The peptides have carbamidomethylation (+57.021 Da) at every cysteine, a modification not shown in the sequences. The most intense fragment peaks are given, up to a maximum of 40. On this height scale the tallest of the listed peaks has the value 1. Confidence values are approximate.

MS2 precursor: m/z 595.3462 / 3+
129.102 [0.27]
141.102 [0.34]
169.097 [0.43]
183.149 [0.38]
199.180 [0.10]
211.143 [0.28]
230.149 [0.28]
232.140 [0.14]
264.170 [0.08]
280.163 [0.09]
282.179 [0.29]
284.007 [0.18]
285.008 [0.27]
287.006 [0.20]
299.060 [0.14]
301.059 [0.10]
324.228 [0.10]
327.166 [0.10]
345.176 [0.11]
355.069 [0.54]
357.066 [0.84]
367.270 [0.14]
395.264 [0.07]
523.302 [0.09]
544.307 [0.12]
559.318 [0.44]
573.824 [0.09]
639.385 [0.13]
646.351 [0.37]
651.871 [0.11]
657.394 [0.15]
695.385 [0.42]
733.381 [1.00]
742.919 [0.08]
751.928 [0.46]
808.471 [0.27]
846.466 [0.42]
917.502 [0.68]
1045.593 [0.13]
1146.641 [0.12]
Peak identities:
733.381 y7
917.502 y9
751.928 y15++
559.318 y5
169.097 b2
695.385 y14++
846.466 y8
183.149 int. PI-CO
646.351 y6
141.102 a2
282.179 b3
211.143 int. PI
230.149 int. TK
808.471 y16++
367.270 a4
1045.593 y10
1146.641 y11
345.176 int. SGVT
651.871 y13++
324.228 int. PII
280.163 y5++
523.302 y10++
573.824 y11++
742.919 y15-H2O++
264.170 b3-H2O
395.264 b4
Sequences that fit:
1) APIISGVTKAISSPTVSR - 0.99
Chemical formula: C78H138N22O25; Monoisotopic mass: 1783.0203 Da; Explained intensity: 69%; Bonds covered: 11 of 17; Protein's organism: Homo sapiens; Precursor neutral mass: 1783.017 Da; Order not shown by the fragments: A1-P2, G6-V7, P14-R18

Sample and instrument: Sampled organism(s): Homo sapiens. enzyme=trypsin. Spectra were acquired by HCD fragmentation.